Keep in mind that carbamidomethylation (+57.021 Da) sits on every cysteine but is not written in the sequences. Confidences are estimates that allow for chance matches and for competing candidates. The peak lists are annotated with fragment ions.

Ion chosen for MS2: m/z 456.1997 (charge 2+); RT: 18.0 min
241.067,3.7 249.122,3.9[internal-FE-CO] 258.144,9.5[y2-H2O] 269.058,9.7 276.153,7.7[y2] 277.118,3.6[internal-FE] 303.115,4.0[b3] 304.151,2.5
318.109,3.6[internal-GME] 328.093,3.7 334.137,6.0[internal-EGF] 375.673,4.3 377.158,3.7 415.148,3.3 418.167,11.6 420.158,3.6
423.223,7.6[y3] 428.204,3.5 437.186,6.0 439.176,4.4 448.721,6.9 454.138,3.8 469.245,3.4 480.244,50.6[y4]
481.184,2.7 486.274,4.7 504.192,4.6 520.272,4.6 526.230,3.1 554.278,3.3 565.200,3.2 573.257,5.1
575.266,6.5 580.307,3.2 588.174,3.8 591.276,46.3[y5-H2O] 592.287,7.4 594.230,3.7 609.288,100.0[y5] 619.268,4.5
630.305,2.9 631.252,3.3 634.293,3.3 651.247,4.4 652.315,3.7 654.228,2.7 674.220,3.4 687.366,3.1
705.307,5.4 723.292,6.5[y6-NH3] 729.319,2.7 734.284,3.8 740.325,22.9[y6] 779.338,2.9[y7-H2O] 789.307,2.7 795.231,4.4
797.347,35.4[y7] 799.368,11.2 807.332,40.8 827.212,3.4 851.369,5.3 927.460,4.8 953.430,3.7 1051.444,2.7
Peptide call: NGMEGFEK - 0.99
Chemical formula: C38H58N10O14S
Calculated mass: 910.3855 Da
Precursor mass error: -0.7 ppm
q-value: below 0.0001
Measured neutral mass: 910.385 Da
Residues whose order the peaks leave open: E7-K8

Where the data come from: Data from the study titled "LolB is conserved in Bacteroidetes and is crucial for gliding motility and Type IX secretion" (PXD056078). Sample species: Flavobacterium johnsoniae. The digestion used trypsin. Which instrument? timsTOF Pro.